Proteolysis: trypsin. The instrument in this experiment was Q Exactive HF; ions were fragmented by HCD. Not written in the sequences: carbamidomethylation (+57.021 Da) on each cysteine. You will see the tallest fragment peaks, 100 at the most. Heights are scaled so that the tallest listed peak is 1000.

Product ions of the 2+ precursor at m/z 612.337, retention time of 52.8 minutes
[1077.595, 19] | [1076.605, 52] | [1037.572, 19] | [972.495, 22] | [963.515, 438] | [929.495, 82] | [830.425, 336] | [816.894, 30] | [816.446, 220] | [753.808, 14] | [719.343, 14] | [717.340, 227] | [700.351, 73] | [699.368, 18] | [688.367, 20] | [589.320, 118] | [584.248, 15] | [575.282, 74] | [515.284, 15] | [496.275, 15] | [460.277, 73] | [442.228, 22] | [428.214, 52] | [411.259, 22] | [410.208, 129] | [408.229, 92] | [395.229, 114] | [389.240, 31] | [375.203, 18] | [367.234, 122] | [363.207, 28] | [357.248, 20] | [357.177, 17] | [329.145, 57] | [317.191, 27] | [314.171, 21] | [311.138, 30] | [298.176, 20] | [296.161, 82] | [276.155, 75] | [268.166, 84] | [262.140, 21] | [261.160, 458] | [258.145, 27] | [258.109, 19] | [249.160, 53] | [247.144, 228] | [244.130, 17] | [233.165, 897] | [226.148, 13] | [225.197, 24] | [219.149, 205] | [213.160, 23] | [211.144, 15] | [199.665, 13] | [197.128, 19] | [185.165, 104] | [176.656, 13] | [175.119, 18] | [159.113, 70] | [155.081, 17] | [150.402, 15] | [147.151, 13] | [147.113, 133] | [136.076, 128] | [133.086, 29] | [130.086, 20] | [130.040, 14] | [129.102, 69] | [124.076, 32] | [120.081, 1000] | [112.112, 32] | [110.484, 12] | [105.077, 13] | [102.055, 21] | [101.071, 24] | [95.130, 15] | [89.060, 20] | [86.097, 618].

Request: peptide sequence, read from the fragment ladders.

Since the precursor at m/z 612.337 has charge 2+, its neutral mass is 1222.659 Da.

Take water plus a proton (19.018) as the start and read the y series from the C-terminus:
y1 147.113: +128.095 = K
y2 276.155: +129.042 = E
y3 389.240: +113.085 = L/I
y4 460.277: +71.037 = A
y5 589.320: +129.043 = E
y7 816.446: +227.126 = perhaps A + R, or L/I + N, or Q + V (order unknown)
y8 963.515: +147.069 = F
y9 1076.605: +113.090 = L/I
From the last y ion to the whole peptide (MH+): 147.06 = F

b-ion series, N-terminus onward, starting at 1.007 (a proton):
b2 261.160: +260.153 = perhaps F + L/I (order unknown)
b3 408.229: +147.069 = F

These steps get as far as FLF[227.126]EALEK, leaving the gaps open. Mass does not tell L from I, so L stands for either.

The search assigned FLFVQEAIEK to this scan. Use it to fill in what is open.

The gap of 227.126 is VQ, calculated 227.127.
Peptide mass: 1222.660 Da (calculated).

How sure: very high, 99%
Ions assigned:
86.097  immonium L/I
101.071  immonium Q
102.055  immonium E
120.081  immonium F
129.102  y1-H2O
130.086  y1-NH3
147.113  y1
219.149  internal-FV-CO
233.165  a2
247.144  internal-FV
258.109  internal-QE
258.145  y2-H2O
261.160  b2
276.155  y2
296.161  internal-EAI-H2O
314.171  internal-EAI
329.145  internal-QEA
357.177  internal-VQE
375.203  internal-FVQ
389.240  y3
408.229  b3
428.214  internal-VQEA
442.228  internal-QEAI
460.277  y4
589.320  y5
699.368  y6-H2O
700.351  y6-NH3
816.446  y7
963.515  y8
1076.605  y9